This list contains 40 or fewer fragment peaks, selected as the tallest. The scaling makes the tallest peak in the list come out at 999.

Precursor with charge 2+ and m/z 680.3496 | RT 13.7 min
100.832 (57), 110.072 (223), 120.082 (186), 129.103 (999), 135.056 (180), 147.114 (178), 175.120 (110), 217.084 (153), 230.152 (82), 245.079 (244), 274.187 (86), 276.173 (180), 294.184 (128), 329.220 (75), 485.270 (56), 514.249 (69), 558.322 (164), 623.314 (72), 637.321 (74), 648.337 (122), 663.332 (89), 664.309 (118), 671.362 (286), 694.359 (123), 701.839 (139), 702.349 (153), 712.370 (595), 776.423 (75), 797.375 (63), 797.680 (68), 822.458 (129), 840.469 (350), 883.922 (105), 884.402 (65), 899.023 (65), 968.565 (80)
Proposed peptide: DEFKKPYSAFK 0.90
Cleavages seen: 6 of 10
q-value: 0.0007
Protein: Periplasmic binding protein domain (DEACI_2058, A0A8S0WFV9)
Protein's organism: Acididesulfobacillus acetoxydans
Peak assignments: 120.08 -> immonium F | 129.10 -> y_1-H2O | 147.11 -> y_1 | 217.08 -> a_2 | 245.08 -> b_2 | 276.17 -> y_2-H2O | 294.18 -> y_2 | 558.32 -> y_9++ | 648.34 -> b_5 | 694.36 -> y_6-H2O | 712.37 -> y_6 | 822.46 -> y_7-H2O | 840.47 -> y_7 | 968.57 -> y_8

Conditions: Organism: Acididesulfobacillus acetoxydans. The protease here was trypsin. Fragmentation was carried out by HCD, with Orbitrap Exploris 480 as the instrument.